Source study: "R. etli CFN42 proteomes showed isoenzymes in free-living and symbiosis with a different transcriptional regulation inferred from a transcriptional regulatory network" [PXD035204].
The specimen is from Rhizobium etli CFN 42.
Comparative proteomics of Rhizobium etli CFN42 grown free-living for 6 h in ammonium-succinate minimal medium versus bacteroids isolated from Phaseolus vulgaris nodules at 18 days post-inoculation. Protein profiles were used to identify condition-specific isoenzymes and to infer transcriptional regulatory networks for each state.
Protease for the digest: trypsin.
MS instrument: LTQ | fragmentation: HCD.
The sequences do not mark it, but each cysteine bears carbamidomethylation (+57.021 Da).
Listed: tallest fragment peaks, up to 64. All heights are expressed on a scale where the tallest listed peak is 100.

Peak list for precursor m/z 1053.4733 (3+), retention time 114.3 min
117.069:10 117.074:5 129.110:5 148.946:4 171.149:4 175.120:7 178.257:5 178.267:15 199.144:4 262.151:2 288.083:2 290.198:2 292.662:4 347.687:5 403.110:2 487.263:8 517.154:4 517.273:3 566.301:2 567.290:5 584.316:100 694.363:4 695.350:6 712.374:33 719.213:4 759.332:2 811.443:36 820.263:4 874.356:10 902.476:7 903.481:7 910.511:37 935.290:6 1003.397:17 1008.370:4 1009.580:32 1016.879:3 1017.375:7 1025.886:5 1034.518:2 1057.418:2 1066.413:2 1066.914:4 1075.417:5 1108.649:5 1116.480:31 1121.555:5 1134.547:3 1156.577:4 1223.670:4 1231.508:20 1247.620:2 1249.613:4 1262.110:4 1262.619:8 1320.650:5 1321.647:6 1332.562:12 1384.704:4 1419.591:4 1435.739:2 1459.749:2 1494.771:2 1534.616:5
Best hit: DAVDRDSDEIDTSDNDGDDVVVVQPPQSR, probability 99%
Mods: none
Formula: C126H200N38O57
Explained intensity: 76%
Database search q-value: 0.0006
Protein: Hypothetical conserved protein (RHE_CH03754, Q2K3T3)
Position in protein: 115-143
Organism: Rhizobium etli
Neutral mass: 3157.398 Da
Peak identities: y5 = 584.32, y8 = 910.51, y7 = 811.44, y6 = 712.37, y9 = 1009.58, b10 = 1116.48, b11 = 1231.51, b9 = 1003.40, b12 = 1332.56, b8 = 874.36, y4 = 487.26, b19-NH3^2 = 1017.38, y1 = 175.12, y6-NH3 = 695.35, y5-NH3 = 567.29, y6-H2O^2 = 347.69, y10 = 1108.65, b20^2 = 1075.42, b19^2 = 1025.89, b14 = 1534.62, y11 = 1223.67, b13 = 1419.59, VV internal = 199.14, y5^2 = 292.66, y6-H2O = 694.36, VV-CO internal = 171.15, b20-NH3^2 = 1066.91, b19-H2O^2 = 1016.88, DGDD internal = 403.11, b7 = 759.33, y5-H2O = 566.30, DGD internal = 288.08, b20-H2O^2 = 1066.41, y2 = 262.15